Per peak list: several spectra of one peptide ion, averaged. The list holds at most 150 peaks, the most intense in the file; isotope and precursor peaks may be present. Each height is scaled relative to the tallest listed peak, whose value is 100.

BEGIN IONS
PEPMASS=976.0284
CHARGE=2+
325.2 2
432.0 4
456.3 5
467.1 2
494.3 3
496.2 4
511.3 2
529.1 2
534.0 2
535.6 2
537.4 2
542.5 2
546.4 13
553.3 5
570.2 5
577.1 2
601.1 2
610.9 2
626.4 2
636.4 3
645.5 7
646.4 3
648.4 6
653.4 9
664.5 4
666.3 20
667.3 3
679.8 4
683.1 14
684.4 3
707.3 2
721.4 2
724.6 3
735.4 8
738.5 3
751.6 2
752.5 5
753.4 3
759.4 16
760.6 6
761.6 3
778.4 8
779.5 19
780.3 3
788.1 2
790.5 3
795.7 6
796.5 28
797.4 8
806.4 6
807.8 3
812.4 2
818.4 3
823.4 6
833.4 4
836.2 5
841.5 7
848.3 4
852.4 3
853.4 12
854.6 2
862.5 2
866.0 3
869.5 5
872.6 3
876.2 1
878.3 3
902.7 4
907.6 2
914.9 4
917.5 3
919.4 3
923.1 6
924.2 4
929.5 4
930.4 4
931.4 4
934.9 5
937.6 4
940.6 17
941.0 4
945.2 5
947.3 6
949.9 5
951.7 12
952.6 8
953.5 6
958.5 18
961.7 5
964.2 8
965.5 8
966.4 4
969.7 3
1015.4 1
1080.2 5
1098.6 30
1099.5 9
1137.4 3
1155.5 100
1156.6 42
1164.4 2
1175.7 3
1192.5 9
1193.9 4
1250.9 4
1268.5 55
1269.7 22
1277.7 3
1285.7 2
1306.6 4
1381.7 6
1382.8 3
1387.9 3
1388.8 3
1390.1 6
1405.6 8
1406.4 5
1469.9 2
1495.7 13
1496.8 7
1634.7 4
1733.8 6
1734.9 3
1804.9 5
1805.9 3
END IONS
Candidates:
1. GIDAVNIIGEPLNVNDVAK (near certain, 99%)
Mods: none | Elemental formula: C85H143N23O29 | Monoisotopic mass: 1950.0422 Da | Explained intensity: 58% | Bond coverage: 11 of 18 | Source protein: Polynucleotide 5'-hydroxyl-kinase grc3 (grc3, Q9UU96) | Taxon: Schizosaccharomyces pombe | Order taken from the database: G1-V5, E10-L12, N15-D16
Peak annotations: 1155.5 [y11]; 1268.5 [y12]; 1156.6 [y11 13C]; 1098.6 [y10]; 796.5 [b8]; 1269.7 [y12 13C]; 666.3 [b7-NH3]; 779.5 [b8-NH3]; 759.4 [y7]; 683.1 [b7]; 546.4 [y5]; 1495.7 [y14]; 853.4 [b9]; 1192.5 [b12]; 1099.5 [y10 13C]; 1405.6 [b14]; 797.4 [b8 13C]; 965.5 [b10-NH3]; 778.4 [b8-H2O]; 1496.8 [y14 13C]; 1381.7 [y13]; 1733.8 [b17]; 760.6 [y7 13C]; 1804.9 [b18]; 553.3 [b6-NH3]; 456.3 [b5]; 570.2 [b6]; 1406.4 [b14 13C]; 966.4 [b10-NH3 13C]; 1306.6 [b13]; 1634.7 [b16]; 1137.4 [y11-H2O]; 1734.9 [b17 13C]; 667.3 [b7-NH3 13C]; 1382.8 [y13 13C]; 1805.9 [b18 13C]; 854.6 [b9 13C]

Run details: The analysed material came from Schizosaccharomyces pombe. Fragmentation: CID. Fragments were measured at unit resolution, so match them within 0.5 m/z.